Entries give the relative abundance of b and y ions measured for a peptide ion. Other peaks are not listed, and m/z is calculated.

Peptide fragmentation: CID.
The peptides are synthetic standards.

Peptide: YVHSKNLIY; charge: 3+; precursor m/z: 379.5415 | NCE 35
182.081,33 (y1)
295.165,1 (y2)
365.188,1 (b6^2)
400.198,1 (b3)
408.249,2 (y3)
421.730,9 (b7^2)
437.743,1 (y7^2)
478.272,100 (b8^2)
487.230,4 (b4)
842.452,2 (b7)

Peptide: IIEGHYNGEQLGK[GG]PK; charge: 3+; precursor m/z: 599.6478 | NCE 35
227.175,4 (b2)
243.655,6 (y3^2)
244.166,10 (y2)
272.166,3 (y4^2)
275.653,1 (b5^2)
328.708,6 (y5^2)
356.218,9 (b3)
357.184,4 (b6^2)
392.737,3 (y6^2)
413.239,8 (b4)
414.206,4 (b7^2)
442.717,4 (b8^2)
457.259,7 (y7^2)
485.769,12 (y8^2)
486.303,11 (y3)
507.238,15 (b9^2)
542.791,27 (y9^2)
543.325,100 (y4)
550.298,4 (b5)
571.267,81 (b10^2)
624.323,4 (y10^2)
627.809,17 (b11^2)
656.409,33 (y5)
692.852,8 (y11^2)
713.362,14 (b6)
721.363,17 (y12^2)
777.389,37 (b13^2)
784.468,12 (y6)
785.884,74 (y13^2)
825.915,9 (b14^2)
827.405,8 (b7)
842.426,18 (y14^2)
884.426,3 (b8)
913.510,4 (y7)
970.532,2 (y8)
1013.469,8 (b9)
1141.527,5 (b10)

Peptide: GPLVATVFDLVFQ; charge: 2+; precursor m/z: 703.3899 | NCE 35
268.166,3 (b3)
294.145,37 (y2)
367.234,15 (b4)
393.213,9 (y3)
438.271,12 (b5)
506.297,3 (y4)
539.319,12 (b6)
621.324,25 (y5)
638.387,35 (b7)
768.393,32 (y6)
785.456,15 (b8)
867.461,9 (y7)
900.483,5 (b9)
968.509,11 (y8)
1013.567,27 (b10)
1039.546,16 (y9)
1112.635,100 (b11)
1259.703,23 (b12)

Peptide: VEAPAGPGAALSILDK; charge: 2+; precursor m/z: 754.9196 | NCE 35
229.118,2 (b2)
300.155,2 (b3)
375.224,8 (y3)
468.245,2 (b5)
488.308,2 (y4)
525.267,5 (b6)
575.340,3 (y5)
605.346,100 (y13^2)
640.864,66 (y14^2)
688.424,5 (y6)
705.385,2 (y15^2)
759.461,1 (y7)
821.415,2 (b10)
830.498,1 (y8)
934.499,2 (b11)
984.572,15 (y10)
1021.531,1 (b12)
1041.594,11 (y11)
1112.631,2 (y12)
1134.615,8 (b13)
1209.684,14 (y13)
1247.699,2 (b14)
1280.721,3 (y14)
1362.726,1 (b15)

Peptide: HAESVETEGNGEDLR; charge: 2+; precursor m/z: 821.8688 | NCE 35
288.203,64 (y2)
338.146,15 (b3)
403.230,9 (y3)
425.178,9 (b4)
524.246,22 (b5)
532.273,4 (y4)
589.294,18 (y5)
653.289,44 (b6)
703.337,15 (y6)
734.813,4 (b14^2)
753.339,4 (y14^2)
754.337,15 (b7)
760.358,80 (y7)
883.379,44 (b8)
889.401,35 (y8)
940.401,11 (b9)
990.449,75 (y9)
1054.444,16 (b10)
1111.465,4 (b11)
1119.491,93 (y10)
1218.560,31 (y11)
1240.508,11 (b12)
1305.592,64 (y12)
1355.535,100 (b13)
1434.634,96 (y13)
1468.619,11 (b14)
1505.671,29 (y14)

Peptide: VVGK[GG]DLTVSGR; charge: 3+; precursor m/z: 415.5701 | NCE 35
175.119,1 (y1)
199.144,21 (b2)
209.624,3 (y4^2)
232.140,5 (y2)
260.148,5 (y5^2)
316.690,1 (y6^2)
319.172,25 (y3)
363.711,7 (b6^2)
463.769,7 (b8^2)
495.272,2 (y8^2)
498.303,3 (b4)
507.285,3 (b9^2)
519.289,13 (y5)
523.783,100 (y9^2)
573.317,9 (y10^2)
613.330,2 (b5)
726.414,4 (b6)
747.400,1 (y7)
827.462,2 (b7)

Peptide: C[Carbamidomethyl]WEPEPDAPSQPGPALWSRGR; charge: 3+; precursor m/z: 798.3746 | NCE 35
347.117,45 (b2)
476.160,80 (b3)
548.804,20 (y10^2)
702.255,10 (b5)
704.876,30 (y13^2)
740.394,85 (y14^2)
846.434,90 (y16^2)
910.956,5 (y17^2)
914.335,5 (b7)
1024.003,100 (y19^2)

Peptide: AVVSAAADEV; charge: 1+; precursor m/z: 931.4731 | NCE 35
428.250,3 (b5)
499.287,10 (b6)
504.230,4 (y5)
570.325,15 (b7)
575.267,7 (y6)
662.299,13 (y7)
685.352,30 (b8)
761.368,6 (y8)
814.394,100 (b9)
860.436,1 (y9)